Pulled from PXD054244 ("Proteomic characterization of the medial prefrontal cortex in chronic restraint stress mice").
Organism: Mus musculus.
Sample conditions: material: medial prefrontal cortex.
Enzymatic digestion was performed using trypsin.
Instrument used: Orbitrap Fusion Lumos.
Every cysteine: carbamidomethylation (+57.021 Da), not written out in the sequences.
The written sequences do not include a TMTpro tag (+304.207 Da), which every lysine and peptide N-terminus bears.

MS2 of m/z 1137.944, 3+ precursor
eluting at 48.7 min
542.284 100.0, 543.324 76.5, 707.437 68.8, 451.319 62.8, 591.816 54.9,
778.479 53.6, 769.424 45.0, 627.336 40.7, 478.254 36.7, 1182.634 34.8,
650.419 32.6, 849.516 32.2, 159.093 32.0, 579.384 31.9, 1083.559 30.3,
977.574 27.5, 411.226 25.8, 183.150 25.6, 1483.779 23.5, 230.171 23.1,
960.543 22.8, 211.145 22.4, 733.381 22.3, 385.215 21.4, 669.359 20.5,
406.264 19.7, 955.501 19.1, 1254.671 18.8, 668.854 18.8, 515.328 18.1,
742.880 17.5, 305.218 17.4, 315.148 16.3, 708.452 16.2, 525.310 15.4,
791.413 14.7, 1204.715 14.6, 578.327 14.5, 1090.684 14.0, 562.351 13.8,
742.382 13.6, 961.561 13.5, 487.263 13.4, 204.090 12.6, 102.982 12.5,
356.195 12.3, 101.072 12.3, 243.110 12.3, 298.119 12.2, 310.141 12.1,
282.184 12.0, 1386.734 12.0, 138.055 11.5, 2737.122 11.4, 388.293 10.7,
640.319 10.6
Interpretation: THPEWQVATEPIAEWQNIQAAGAQK (almost certain, 99%)
Molecular formula: C141[13C]14H237N37[15N]4O45 | Matched intensity: 83% | Backbone bonds with an ion: 17 of 24 | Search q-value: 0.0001 | Protein match: Deoxyguanosine kinase, mitochondrial (Dguok, Q9QX60) | Observed mass: 3410.810 Da | Residues whose order the peaks leave open: T9-E10, P11-Q16, N17-I18
What each peak is: {"imm. Q": 101.072, "imm. W": 159.093, "int(PI-CO)": 183.150, "int(PI)": 211.145, "int(QN)": 243.110, "int(PIA)": 282.184, "cleaved tag": 305.218, "int(WQ)": 315.148, "int(QNI)": 356.195, "b4^2+": 385.215, "b1": 406.264, "int(EPIA)": 411.226, "y1": 451.319, "b5^2+": 478.254, "a2": 515.328, "b2-H2O": 525.310, "b6^2+": 542.284, "b2": 543.324, "y2-NH3": 562.351, "y2": 579.384, "b7^2+": 591.816, "b8^2+": 627.336, "y3": 650.419, "b9-H2O^2+": 668.854, "b9-H2O^2+ isotope": 669.359, "y4": 707.437, "b10-H2O^2+": 733.381, "b10^2+": 742.382, "b10^2+ isotope": 742.880, "b4": 769.424, "y5": 778.479, "y6": 849.516, "b5": 955.501, "y7-NH3": 960.543, "y7": 977.574, "b6": 1083.559, "b7": 1182.634, "y9": 1204.715, "y22^2+": 1386.734}